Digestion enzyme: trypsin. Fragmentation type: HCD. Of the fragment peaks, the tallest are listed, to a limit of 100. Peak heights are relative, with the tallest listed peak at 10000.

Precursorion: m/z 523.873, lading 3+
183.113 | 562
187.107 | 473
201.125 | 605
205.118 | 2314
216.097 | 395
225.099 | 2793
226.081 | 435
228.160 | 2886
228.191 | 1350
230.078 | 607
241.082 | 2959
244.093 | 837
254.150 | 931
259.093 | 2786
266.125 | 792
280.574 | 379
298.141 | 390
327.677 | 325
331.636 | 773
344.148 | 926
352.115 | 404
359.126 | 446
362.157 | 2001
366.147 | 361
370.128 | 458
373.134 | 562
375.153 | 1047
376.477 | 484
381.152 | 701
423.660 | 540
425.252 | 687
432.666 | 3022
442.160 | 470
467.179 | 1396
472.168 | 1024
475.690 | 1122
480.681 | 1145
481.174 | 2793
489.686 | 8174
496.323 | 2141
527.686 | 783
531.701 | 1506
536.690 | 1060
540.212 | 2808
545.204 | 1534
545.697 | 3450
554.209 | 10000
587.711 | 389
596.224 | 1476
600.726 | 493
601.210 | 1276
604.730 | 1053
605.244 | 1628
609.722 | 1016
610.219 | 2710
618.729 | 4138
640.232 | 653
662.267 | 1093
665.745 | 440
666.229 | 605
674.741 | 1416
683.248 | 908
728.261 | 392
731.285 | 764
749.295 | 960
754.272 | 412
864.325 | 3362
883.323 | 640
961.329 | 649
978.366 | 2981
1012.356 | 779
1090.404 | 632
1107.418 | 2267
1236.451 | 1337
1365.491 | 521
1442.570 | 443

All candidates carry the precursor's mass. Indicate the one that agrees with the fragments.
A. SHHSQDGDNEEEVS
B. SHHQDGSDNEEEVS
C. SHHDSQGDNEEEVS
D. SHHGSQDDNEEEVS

B

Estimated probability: 99%
Ion assignments: 205.118 is y2, 225.099 is b2, 362.157 is b3, 605.244 is b5, 662.267 is b6, 331.636 is b6^2+, 749.295 is b7, 375.153 is b7^2+, 864.325 is b8, 432.666 is b8^2+, 978.366 is b9, 489.686 is b9^2+, 1107.418 is b10, 554.209 is b10^2+, 1236.451 is b11, 618.729 is b11^2+, 1365.491 is b12, 683.248 is b12^2+, 187.107 is y2-18, 344.148 is b3-18, 731.285 is b7-18, 366.147 is b7-18^2+, 423.660 is b8-18^2+, 480.681 is b9-18^2+, 481.174 is b9-17^2+, 545.204 is b10-18^2+, 545.697 is b10-17^2+, 609.722 is b11-18^2+, 610.219 is b11-17^2+, 674.741 is b12-17^2+, 216.097 is QD-28 internal, 230.078 is DN internal, 241.082 is EE-18 internal, 244.093 is QD internal, 259.093 is EE internal, 266.125 is HQ internal, 373.134 is NEE internal, 381.152 is HQD internal